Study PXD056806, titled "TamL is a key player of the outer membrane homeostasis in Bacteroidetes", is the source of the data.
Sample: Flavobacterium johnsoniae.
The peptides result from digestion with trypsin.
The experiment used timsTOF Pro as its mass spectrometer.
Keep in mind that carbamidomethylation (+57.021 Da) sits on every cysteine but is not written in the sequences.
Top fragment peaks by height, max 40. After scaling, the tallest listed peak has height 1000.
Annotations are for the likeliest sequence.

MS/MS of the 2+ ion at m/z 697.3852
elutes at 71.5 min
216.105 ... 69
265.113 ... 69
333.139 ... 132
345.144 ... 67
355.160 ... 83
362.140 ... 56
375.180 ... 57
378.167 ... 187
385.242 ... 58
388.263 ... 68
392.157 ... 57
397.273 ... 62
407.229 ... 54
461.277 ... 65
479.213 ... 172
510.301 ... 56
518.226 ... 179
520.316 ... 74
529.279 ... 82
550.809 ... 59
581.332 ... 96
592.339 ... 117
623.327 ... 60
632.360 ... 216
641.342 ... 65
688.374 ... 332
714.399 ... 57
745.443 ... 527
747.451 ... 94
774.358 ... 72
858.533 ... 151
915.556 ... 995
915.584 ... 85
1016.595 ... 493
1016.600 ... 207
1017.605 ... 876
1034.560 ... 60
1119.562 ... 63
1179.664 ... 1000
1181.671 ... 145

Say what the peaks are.
632.360 = y5, 745.443 = y6 +L, 858.533 = y7 +L, 915.556 = y8 +G, 1016.600 = y9 +T, 1179.664 = y10 +Y, 378.167 = b3 +DVY, 479.213 = b4 +T, 1119.562 = b10, 581.332 = y10-H2O++, 518.226 = b5-H2O, 688.374 = parent-H2O++

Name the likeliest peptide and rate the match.
DVYTGLLEDLKK - confident

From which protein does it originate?
Starch-binding associating with outer membrane (SAMN05444388_11435, A0A1M5UL23), residues 157 to 168.

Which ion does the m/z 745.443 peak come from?
Ion y6 is the peak at m/z 745.443: the last 6 residues (LEDLKK), charge 1+.